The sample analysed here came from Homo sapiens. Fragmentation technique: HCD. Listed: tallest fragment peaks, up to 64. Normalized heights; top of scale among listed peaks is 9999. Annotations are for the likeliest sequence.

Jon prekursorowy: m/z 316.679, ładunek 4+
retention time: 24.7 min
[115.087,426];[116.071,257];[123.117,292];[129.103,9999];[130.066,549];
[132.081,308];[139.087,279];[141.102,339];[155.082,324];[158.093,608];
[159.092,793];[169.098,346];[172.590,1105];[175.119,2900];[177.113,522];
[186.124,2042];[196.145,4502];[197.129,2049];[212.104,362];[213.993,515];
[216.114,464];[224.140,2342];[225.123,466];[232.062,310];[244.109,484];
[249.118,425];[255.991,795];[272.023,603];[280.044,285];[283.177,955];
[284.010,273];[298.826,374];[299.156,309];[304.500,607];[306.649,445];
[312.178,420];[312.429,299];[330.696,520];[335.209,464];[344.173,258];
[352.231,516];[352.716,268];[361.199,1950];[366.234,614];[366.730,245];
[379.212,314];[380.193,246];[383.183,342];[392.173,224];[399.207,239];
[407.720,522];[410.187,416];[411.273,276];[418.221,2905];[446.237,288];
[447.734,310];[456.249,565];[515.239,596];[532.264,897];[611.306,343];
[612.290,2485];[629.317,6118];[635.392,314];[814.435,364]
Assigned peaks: y(1) +R = 175.119 | y(2) +W = 361.199 | y(3) +G = 418.221 | y(4) +N = 532.264 | y(5) +P = 629.317 | y(6)^2 +K = 379.212 | y(7) +G = 814.435 | y(7)^2 = 407.720 | y(8)^2 +P = 456.249 | y(8)^3 = 304.500 | b(2) +(pyro)-QL = 225.123 | b(3)^2 +K = 177.113 | b(6) +PGK = 635.392 | b(7)^2 +P = 366.730 | y(1)-NH3 = 158.093 | y(2)-NH3 = 344.173 | y(2)-NH3^2 = 172.590 | y(4)-NH3 = 515.239 | y(5)-NH3 = 612.290 | y(5)-NH3^2 = 306.649 | y(7)-NH3^2 = 399.207 | y(8)-NH3^2 = 447.734 | b(3)-H2O = 335.209 | a(2) = 197.129 | prec-H2O^4 = 312.178 | int PG = 155.082 | int GK = 186.124 | int PN = 212.104 | int GW-CO = 216.114 | int GW = 244.109 | int KPG = 283.177 | int KPGK = 411.273 | imm(W) = 159.092 | prec-H2O^4 isotope = 312.429
Candidate: (pyro)-QLKPGKPNGWR, confident, 99%
Mods: cyclisation to pyroglutamate on the N-terminus; Elemental formula: C58H90N18O14; Monoisotopic mass: 1262.6884 Da; Matched intensity: 55%; Backbone bonds with an ion: 9 of 10; Protein match: ADP-ribosylhydrolase ARH1 (ADPRH, P54922); Residues: 109-119; Precursor neutral mass: 1262.687 Da